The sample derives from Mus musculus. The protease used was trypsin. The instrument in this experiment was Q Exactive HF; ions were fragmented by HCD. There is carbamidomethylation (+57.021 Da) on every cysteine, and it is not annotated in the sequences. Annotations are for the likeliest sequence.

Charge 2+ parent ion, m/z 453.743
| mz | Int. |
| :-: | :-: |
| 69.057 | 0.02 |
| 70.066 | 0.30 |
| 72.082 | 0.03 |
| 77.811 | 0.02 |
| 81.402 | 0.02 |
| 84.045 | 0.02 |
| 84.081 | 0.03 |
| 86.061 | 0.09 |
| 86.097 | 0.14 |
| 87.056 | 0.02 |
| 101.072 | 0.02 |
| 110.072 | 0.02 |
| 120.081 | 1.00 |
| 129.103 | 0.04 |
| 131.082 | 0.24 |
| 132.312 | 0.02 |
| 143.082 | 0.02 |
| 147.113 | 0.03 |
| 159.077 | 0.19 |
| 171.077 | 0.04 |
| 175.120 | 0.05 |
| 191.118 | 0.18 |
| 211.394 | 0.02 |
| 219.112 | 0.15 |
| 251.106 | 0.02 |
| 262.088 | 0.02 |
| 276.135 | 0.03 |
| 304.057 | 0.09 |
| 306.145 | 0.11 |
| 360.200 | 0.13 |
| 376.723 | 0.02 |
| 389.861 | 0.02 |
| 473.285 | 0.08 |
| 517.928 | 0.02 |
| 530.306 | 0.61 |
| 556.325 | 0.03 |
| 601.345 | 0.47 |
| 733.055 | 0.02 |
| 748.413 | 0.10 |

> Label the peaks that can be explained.
175.120 is y1, 360.200 is y3, 473.285 is y4, 530.306 is y5, 601.345 is y6, 748.413 is y7, 159.077 is b2, 306.145 is b3, 131.082 is a2, 191.118 is int(AF-CO), 219.112 is int(AF), 276.135 is int(FAG), 84.045 is imm. Q-NH3, 86.097 is imm. L/I, 101.072 is imm. Q, 120.081 is imm. F

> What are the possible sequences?
SAFAGLGQR
ID confidence: 99%
Other candidates: nothing close

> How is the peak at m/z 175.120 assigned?
Peak m/z 175.120 -> y1: the last residue (R), charge 1+.

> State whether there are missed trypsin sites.
No.